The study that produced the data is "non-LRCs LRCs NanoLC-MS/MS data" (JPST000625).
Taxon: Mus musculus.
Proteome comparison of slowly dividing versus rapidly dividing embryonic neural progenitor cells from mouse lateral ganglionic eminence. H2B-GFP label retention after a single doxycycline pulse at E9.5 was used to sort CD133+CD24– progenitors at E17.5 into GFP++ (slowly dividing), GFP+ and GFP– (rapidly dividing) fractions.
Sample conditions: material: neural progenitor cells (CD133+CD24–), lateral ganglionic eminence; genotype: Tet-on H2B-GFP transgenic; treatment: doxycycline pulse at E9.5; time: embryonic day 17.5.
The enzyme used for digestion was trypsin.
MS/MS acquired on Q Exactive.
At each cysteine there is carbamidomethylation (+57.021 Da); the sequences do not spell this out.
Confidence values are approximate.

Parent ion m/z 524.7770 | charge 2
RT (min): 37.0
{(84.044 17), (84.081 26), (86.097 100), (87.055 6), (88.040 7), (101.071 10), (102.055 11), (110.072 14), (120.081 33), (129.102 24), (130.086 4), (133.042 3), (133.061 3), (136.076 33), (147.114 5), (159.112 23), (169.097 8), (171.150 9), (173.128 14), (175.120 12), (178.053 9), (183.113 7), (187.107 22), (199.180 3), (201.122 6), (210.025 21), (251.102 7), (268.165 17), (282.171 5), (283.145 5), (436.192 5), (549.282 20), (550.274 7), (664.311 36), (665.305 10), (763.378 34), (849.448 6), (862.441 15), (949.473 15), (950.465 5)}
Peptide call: SVVKM(ox)PESR
Reliability: 0.90
Other possibilities: none close
Modified residues: oxidation on M5
Calculated monoisotopic mass: 1047.5383 Da
Protein match: Protein STPG3 (Stpg3, A2RSX4)
Protein positions: 190-198
Precursor neutral mass: 1047.539 Da
Marked peaks: y1 (175.120), y6 (763.378), y7 (862.441), b2 (187.107), b2-18 (169.097), b3-18 (268.165), a2 (159.112), imm E-18 (84.044), imm K-17 (84.081), imm E (102.055)